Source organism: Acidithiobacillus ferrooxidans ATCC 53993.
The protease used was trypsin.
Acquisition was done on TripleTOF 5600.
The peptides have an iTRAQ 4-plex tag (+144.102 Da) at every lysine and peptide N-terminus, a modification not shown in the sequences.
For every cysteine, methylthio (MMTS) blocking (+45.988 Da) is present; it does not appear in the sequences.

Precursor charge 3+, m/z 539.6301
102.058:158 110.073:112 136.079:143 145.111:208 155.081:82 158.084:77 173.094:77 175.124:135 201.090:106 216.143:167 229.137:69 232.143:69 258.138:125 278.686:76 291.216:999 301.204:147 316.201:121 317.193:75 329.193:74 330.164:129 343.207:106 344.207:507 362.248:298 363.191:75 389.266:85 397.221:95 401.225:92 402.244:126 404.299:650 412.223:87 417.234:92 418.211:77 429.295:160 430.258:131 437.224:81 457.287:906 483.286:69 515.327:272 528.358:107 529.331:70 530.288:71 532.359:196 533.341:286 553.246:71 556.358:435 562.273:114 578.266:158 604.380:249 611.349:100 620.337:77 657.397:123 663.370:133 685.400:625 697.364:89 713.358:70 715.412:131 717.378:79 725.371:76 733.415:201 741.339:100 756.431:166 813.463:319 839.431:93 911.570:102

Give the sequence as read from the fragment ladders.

Precursor m/z 539.6301, charge 3+, neutral mass 1615.868 Da.

y series read C-terminus first; origin at water plus a proton (19.018):
y1 291.216: +272.198 = K(+144.10)
y2 404.299: +113.083 = L/I
y3 533.341: +129.042 = E
y4 604.380: +71.039 = A
y5 733.415: +129.035 = E
Final y -> MH+: 883.46 = residues not identified by this step

From a start of one proton (1.007), the b ions read from the N-terminal end:
b1 216.143: +215.136 = A with the terminal +144.10
b2 344.207: +128.064 = Q
b3 457.287: +113.080 = L/I
b4 556.358: +99.071 = V
b5 685.400: +129.042 = E
b6 756.431: +71.031 = A
b7 813.463: +57.032 = G

b 813.463 plus y 733.415 differs from the neutral mass plus two protons by 71.01 = A

The matched peptide is AQLVEAGAEAEIK, calculated mass 1615.902 Da. Note that the steps do not separate L from I.

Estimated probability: 0.99
Fragment ions:
| m/z | ion |
|---|---|
| 291.216 | y1 |
| 404.299 | y2 |
| 533.341 | y3 |
| 604.380 | y4 |
| 733.415 | y5 |
| 216.143 | b1 |
| 344.207 | b2 |
| 457.287 | b3 |
| 556.358 | b4 |
| 685.400 | b5 |
| 756.431 | b6 |
| 813.463 | b7 |
| 515.327 | y3-18 |
| 715.412 | y5-18 |
| 429.295 | a3 |